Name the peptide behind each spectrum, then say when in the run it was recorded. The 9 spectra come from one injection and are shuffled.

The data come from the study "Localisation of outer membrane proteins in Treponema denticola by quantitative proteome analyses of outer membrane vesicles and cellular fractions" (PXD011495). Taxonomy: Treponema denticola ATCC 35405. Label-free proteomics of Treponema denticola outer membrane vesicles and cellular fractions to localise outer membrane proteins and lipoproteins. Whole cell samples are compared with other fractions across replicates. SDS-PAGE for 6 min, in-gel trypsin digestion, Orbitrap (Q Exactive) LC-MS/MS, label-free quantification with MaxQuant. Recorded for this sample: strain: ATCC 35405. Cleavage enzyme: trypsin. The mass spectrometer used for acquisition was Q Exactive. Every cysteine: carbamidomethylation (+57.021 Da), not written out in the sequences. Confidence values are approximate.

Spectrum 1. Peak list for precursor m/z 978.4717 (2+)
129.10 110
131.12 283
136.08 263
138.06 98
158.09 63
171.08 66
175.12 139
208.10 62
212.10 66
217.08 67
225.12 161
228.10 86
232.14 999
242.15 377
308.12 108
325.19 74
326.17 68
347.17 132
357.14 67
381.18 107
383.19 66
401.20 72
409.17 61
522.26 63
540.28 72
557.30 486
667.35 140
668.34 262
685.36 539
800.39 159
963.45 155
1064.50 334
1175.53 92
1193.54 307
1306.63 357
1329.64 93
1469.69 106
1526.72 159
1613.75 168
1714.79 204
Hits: {"LQTSGYLETYDQPIDGR": 0.99}
Annotated peaks:
- 136.08: imm(Y)
- 158.09: y1-NH3
- 175.12: y1
- 225.12: b2-NH3
- 232.14: y2
- 242.15: b2
- 308.12: int. SGY
- 325.19: b3-H2O
- 326.17: b3-NH3
- 347.17: y3
- 383.19: int. PIDG
- 409.17: int. TSGY
- 540.28: y5-NH3
- 557.30: y5
- 667.35: y6-H2O
- 668.34: y6-NH3
- 685.36: y6
- 800.39: y7
- 963.45: y8
- 1064.50: y9
- 1175.53: y10-H2O
- 1193.54: y10
- 1306.63: y11
- 1469.69: y12
- 1526.72: y13
- 1613.75: y14
- 1714.79: y15
Recorded at 62.6 min

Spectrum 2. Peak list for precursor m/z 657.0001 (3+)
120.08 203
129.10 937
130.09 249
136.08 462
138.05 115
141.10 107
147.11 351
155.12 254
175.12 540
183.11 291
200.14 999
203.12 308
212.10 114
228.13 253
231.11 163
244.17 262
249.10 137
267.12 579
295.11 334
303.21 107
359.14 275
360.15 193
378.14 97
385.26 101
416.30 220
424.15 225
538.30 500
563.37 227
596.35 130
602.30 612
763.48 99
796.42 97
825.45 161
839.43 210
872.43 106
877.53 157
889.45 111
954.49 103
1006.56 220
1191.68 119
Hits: {"NLSSGM[Oxidation]GDGKENSIFLKR": 0.99}
Annotated peaks:
- 120.08: imm(F)
- 175.12: y1
- 200.14: a2
- 228.13: b2
- 303.21: y2
- 416.30: y3
- 563.37: y4
- 596.35: y10++
- 763.48: y6
- 877.53: y7
- 1006.56: y8
- 1191.68: y10
Recorded at 40.5 min

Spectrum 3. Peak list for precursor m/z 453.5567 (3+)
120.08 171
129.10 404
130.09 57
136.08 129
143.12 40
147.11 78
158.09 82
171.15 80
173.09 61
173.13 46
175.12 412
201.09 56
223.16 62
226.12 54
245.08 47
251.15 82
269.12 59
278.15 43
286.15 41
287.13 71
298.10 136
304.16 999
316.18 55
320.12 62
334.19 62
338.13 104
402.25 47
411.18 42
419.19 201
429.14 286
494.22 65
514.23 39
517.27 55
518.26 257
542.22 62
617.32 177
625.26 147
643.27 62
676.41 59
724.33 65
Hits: {"MCHITVVVDER": 0.99}
Annotated peaks:
- 158.09: y1-NH3
- 175.12: y1
- 223.16: int. HI-CO
- 245.08: int. DE
- 251.15: int. HI
- 286.15: y2-H2O
- 287.13: y2-NH3
- 298.10: int. CH
- 304.16: y2
- 411.18: int. CHI
- 419.19: y3
- 429.14: b3
- 514.23: a4
- 518.26: y4
- 542.22: b4
- 617.32: y5
- 625.26: b5-H2O
- 643.27: b5
- 724.33: b6-H2O
Recorded at 44.4 min

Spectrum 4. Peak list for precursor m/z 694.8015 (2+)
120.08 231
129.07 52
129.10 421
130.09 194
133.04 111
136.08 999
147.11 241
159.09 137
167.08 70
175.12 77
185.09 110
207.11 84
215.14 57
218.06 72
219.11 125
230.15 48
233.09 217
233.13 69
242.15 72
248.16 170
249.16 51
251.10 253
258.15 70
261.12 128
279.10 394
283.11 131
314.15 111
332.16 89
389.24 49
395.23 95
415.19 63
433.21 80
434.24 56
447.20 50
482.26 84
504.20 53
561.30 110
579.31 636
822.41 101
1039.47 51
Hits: {"YDAGCGWPSFTK": 0.99}
Annotated peaks:
- 120.08: imm(F)
- 129.07: int. AG
- 129.10: y1-H2O
- 130.09: y1-NH3
- 133.04: imm(C(cam))
- 136.08: imm(Y)
- 147.11: y1
- 159.09: imm(W)
- 167.08: int. PS-H2O
- 185.09: int. PS
- 218.06: int. GC
- 230.15: y2-H2O
- 248.16: y2
- 251.10: a2
- 279.10: b2
- 314.15: int. PSF-H2O
- 332.16: int. PSF
- 395.23: y3
- 482.26: y4
- 561.30: y5-H2O
- 579.31: y5
- 822.41: y7
- 1039.47: y9
Recorded at 61.8 min

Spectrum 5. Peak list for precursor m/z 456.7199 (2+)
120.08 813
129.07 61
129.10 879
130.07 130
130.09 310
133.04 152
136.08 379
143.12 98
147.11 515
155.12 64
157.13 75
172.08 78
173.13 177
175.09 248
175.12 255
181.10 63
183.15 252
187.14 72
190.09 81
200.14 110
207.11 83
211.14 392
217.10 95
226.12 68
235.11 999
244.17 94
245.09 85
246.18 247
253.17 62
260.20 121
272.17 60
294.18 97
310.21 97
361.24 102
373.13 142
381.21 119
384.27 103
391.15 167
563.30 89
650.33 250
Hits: {"DFSSDTLK": 0.99}
Annotated peaks:
- 120.08: imm(F)
- 129.10: y1-H2O
- 130.09: y1-NH3
- 147.11: y1
- 235.11: a2
- 245.09: b2-H2O
- 260.20: y2
- 361.24: y3
- 391.15: int. SSDT
- 563.30: y5
- 650.33: y6
Recorded at 39.8 min

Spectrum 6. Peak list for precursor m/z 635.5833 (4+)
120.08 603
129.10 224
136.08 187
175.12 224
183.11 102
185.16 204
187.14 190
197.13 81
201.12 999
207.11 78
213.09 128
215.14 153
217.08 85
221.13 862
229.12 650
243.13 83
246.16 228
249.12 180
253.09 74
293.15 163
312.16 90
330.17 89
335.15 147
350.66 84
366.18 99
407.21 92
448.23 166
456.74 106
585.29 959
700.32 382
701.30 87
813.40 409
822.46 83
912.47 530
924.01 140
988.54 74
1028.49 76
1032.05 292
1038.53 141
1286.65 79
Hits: {"VETFSEGVRPIQNGIVIDHICR": 0.99}
Annotated peaks:
- 120.08: imm(F)
- 175.12: y1
- 201.12: a2
- 217.08: int. SE
- 221.13: int. TF-CO
- 229.12: b2
- 249.12: int. TF
- 253.09: int. DH
- 293.15: y4++
- 312.16: b3-H2O
- 330.17: b3
- 335.15: y2
- 350.66: y5++
- 366.18: int. IDH
- 407.21: y6++
- 448.23: y3
- 456.74: y7++
- 585.29: y4
- 700.32: y5
- 813.40: y6
- 912.47: y7
- 924.01: y16++
- 988.54: y17++
- 1032.05: y18++
Recorded at 64.8 min

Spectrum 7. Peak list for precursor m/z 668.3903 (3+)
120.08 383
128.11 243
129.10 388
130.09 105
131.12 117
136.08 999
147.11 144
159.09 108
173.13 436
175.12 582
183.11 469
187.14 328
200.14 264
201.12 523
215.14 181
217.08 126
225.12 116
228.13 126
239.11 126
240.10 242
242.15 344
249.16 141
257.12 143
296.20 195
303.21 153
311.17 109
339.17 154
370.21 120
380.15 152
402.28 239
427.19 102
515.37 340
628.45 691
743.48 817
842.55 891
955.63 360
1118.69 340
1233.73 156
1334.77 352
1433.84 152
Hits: {"VTLQQVTDYIVDIIVKR": 0.99}
Annotated peaks:
- 136.08: imm(Y)
- 173.13: a2
- 175.12: y1
- 183.11: b2-H2O
- 187.14: int. TL-CO
- 200.14: int. QV-CO
- 201.12: b2
- 215.14: int. TL
- 217.08: int. TD
- 228.13: int. QV
- 242.15: int. LQ
- 257.12: int. QQ
- 296.20: b3-H2O
- 303.21: y2
- 370.21: int. LQQ
- 380.15: int. TDY
- 402.28: y3
- 515.37: y4
- 628.45: y5
- 743.48: y6
- 842.55: y7
- 955.63: y8
- 1118.69: y9
- 1233.73: y10
- 1334.77: y11
- 1433.84: y12
Recorded at 83.0 min

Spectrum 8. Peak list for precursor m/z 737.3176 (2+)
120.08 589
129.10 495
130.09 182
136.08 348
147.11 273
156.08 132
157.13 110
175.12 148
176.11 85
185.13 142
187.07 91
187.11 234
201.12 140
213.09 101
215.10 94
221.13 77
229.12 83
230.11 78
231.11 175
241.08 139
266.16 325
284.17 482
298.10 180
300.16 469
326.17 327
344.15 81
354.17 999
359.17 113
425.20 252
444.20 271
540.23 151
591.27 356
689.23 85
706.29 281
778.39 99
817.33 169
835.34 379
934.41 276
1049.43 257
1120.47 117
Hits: {"[Gln->pyro-Glu]-QELADVEDFCHK": 0.99}
Annotated peaks:
- 120.08: imm(F)
- 129.10: y1-H2O
- 130.09: y1-NH3
- 147.11: y1
- 157.13: int. LA-CO
- 185.13: int. LA
- 187.07: int. AD
- 187.11: int. DV-CO
- 201.12: int. VE-CO
- 213.09: a2
- 215.10: int. DV
- 229.12: int. VE
- 241.08: b2
- 266.16: y2-H2O
- 284.17: y2
- 298.10: int. CH
- 300.16: int. LAD
- 326.17: a3
- 344.15: int. DVE
- 354.17: b3
- 425.20: b4
- 444.20: y3
- 540.23: b5
- 591.27: y4
- 706.29: y5
- 817.33: y6-H2O
- 835.34: y6
- 934.41: y7
- 1049.43: y8
- 1120.47: y9
Recorded at 64.4 min

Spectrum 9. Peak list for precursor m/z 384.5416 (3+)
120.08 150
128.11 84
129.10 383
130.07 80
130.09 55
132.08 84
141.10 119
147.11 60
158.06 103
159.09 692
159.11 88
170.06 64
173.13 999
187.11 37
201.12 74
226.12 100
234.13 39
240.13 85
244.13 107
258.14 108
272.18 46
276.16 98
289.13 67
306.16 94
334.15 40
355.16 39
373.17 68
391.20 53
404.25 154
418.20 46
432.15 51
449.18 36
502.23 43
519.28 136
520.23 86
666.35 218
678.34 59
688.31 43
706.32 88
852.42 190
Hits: {"VSIWFDKEK": 0.99}
Annotated peaks:
- 120.08: imm(F)
- 129.10: y1-H2O
- 130.09: y1-NH3
- 147.11: y1
- 159.09: imm(W)
- 159.11: a2
- 187.11: b2
- 258.14: y2-H2O
- 276.16: y2
- 355.16: int. DKE-H2O
- 373.17: int. DKE
- 391.20: int. FDK
- 404.25: y3
- 418.20: y6-NH3++
- 449.18: int. WFD
- 519.28: y4
- 666.35: y5
- 852.42: y6
Recorded at 51.2 min